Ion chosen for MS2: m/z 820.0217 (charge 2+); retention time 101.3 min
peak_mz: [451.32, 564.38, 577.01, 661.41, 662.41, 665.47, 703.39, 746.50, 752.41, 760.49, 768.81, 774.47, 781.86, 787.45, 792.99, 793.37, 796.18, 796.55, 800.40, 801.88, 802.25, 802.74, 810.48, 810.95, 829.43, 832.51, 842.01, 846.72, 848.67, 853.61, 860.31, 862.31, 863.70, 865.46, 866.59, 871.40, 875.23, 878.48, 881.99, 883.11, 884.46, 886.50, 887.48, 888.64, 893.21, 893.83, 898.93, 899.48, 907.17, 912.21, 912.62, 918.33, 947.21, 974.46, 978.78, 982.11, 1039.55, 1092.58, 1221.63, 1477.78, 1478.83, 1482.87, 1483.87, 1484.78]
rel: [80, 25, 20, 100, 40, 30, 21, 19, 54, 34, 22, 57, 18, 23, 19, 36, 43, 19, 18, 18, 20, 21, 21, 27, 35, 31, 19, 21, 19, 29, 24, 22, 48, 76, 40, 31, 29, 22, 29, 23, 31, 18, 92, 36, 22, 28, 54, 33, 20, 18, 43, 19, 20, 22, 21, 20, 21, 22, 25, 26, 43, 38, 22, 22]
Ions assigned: [(451.32, "y1"), (564.38, "y2"), (665.47, "y3"), (752.41, "y4"), (865.46, "y5"), (978.78, "y6"), (1092.58, "y7"), (1221.63, "y8"), (661.41, "b3"), (774.47, "b4"), (887.48, "b5"), (974.46, "b6"), (746.50, "a4"), (810.95, "parent-H2O^2+"), (662.41, "b3 isotope"), (866.59, "y5 isotope"), (888.64, "b5 isotope")]
Putative peptide: [+304.2071]-LENIISTLK[+304.2071] 95%
Formula: C62[13C]14H133N13[15N]4O21
Mass error: +4.6 ppm
Matched intensity: 38%
Bonds covered: 8 of 8
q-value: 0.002
Order not shown by the fragments: none

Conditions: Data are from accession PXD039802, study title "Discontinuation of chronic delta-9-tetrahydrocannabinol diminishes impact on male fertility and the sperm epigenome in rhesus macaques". Material from Macaca mulatta was analysed. The sample: run type: fraction series; material: seminal fluid; mixed conditions: pre-THC, moderate THC, heavy THC and post-discontinuation samples plus pooled reference. Proteolysis: trypsin. Acquisition instrument: Orbitrap Fusion. MS2 resolution: low (0.5 m/z tolerance).